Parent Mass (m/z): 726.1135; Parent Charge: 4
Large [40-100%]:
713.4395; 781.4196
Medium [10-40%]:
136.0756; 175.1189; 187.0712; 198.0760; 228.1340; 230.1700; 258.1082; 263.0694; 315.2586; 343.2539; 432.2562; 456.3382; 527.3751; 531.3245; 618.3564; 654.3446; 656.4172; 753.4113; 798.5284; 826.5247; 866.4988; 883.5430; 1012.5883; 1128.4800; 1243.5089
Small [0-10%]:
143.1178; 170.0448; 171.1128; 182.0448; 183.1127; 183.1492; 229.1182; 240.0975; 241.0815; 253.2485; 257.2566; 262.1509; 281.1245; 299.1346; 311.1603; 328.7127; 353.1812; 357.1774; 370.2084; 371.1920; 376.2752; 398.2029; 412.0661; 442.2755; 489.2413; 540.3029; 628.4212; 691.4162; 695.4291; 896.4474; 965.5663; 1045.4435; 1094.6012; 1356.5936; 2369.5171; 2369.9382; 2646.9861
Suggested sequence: [+229.1629]-ILAEGIGEVQEIIDM[+15.9949]C[+45.9877]DYSVGLSR
Confidence: 90%
Close rivals: none in contention
Peak annotations: 136.0756 [immonium Y] | 143.1178 [int(GI-CO)] | 171.1128 [int(GI)] | 175.1189 [y1] | 187.0712 [int(EG)] | 228.1340 [int(VQ)] | 229.1182 [int(EV)] | 230.1700 [intact tag] | 240.0975 [int(QE-H2O)] | 258.1082 [int(QE)] | 262.1509 [y2] | 263.0694 [int(DM[+15.9949])] | 315.2586 [a1] | 343.2539 [b1] | 353.1812 [int(QEI-H2O)] | 357.1774 [int(EVQ)] | 371.1920 [int(QEI)] | 412.0661 [int(DM[+15.9949]C[+45.9877])] | 432.2562 [y4] | 456.3382 [b2] | 489.2413 [int(IIDM[+15.9949])] | 527.3751 [b3] | 531.3245 [y5] | 618.3564 [y6] | 628.4212 [a4] | 656.4172 [b4] | 695.4291 [b5-H2O] | 713.4395 [b5] | 781.4196 [y7] | 798.5284 [a6] | 826.5247 [b6] | 883.5430 [b7] | 896.4474 [y8] | 1012.5883 [b8] | 1045.4435 [y9] | 1128.4800 [y10-CH4SO] | 1243.5089 [y11-CH4SO] | 1356.5936 [y12-CH4SO]
Likely co-fragmented peptide: [TMT6plex]-FYNVLVEELPSNVAELL (3+), giving 540.3029 [b2] | 654.3446 [b3] | 753.4113 [b4] | 866.4988 [b5] | 965.5663 [b6] | 1094.6012 [b7]

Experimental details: The sample was sourced from Lathyrus oleraceus subsp. oleraceus. Sample details: material: seed protein isolate. Enzyme used for proteolysis: trypsin. Acquired on Q Exactive.